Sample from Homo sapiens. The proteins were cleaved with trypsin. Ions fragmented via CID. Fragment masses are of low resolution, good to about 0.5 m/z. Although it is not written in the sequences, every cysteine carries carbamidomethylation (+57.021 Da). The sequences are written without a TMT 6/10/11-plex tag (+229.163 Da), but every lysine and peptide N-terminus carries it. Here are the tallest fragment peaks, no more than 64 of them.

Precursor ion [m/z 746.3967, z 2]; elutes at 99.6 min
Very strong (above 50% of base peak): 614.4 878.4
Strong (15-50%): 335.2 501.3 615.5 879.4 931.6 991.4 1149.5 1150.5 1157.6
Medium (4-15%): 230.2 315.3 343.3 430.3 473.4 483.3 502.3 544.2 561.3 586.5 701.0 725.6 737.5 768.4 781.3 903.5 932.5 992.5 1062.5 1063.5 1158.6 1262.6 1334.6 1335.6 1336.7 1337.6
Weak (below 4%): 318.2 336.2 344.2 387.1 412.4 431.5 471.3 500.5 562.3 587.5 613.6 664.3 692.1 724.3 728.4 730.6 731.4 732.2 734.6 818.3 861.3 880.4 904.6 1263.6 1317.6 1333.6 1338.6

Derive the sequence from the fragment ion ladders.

Precursor record: m/z 746.3967 | charge 2+ | neutral mass 1490.779 Da.

Series: y; read from: C-terminus; start: water plus a proton (19.018):
y2 335.2: +316.2 = a gap that fits C(+57.02) + R (order open)
y4 561.3: +226.1 = a gap that fits E + P, or L/I + L/I (order open)
y5 724.3: +163.0 = Y
y6 781.3: +57.0 = G
y7 878.4: +97.1 = P
y8 991.4: +113.0 = L/I
y9 1062.5: +71.1 = A
y10 1149.5: +87.0 = S
Subtracting the last y ion from MH+: 342.3 = L/I with the terminal +229.16

The b series is read from the N-terminus and starts from a proton (1.007):
b1 343.3: +342.3 = L/I with the terminal +229.16
b2 430.3: +87.0 = S
b3 501.3: +71.0 = A
b4 614.4: +113.1 = L/I
b6 768.4: +154.0 = a gap that fits G + P (order open)
b7 931.6: +163.2 = Y
b9 1157.6: +226.0 = a gap that fits E + P, or L/I + L/I (order open)
b10 1317.6: +160.0 = C(+57.02)
Between the last b ion and the whole peptide (MH+ - H2O): 156.2 = R

That gives LSALPGY[gap 226.0]CR; these steps do not settle the rest. Leu and Ile weigh the same, so both are written L.

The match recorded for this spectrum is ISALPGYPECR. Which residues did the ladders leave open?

Gap 226.0 -> PE (226.095)
The whole peptide comes to 1490.775 Da, against 1490.779 measured.

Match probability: 99%
Identified fragments: y2 = 335.2 | y4 = 561.3 | y5 = 724.3 | y6 = 781.3 | y7 = 878.4 | y8 = 991.4 | y9 = 1062.5 | y10 = 1149.5 | b1 = 343.3 | b2 = 430.3 | b3 = 501.3 | b4 = 614.4 | b6 = 768.4 | b7 = 931.6 | b9 = 1157.6 | b10 = 1317.6 | y2-NH3 = 318.2 | y4-NH3 = 544.2 | y7-NH3 = 861.3 | b2-H2O = 412.4 | b3-H2O = 483.3 | a1 = 315.3 | a3 = 473.4 | a4 = 586.5 | a7 = 903.5 | precursor-H2O++ = 737.5 | b2 isotope = 431.5 | b3 isotope = 502.3 | y4 isotope = 562.3 | b4 isotope = 615.5 | y7 isotope = 879.4 | b7 isotope = 932.5 | y8 isotope = 992.5 | y9 isotope = 1063.5 | y10 isotope = 1150.5 | b9 isotope = 1158.6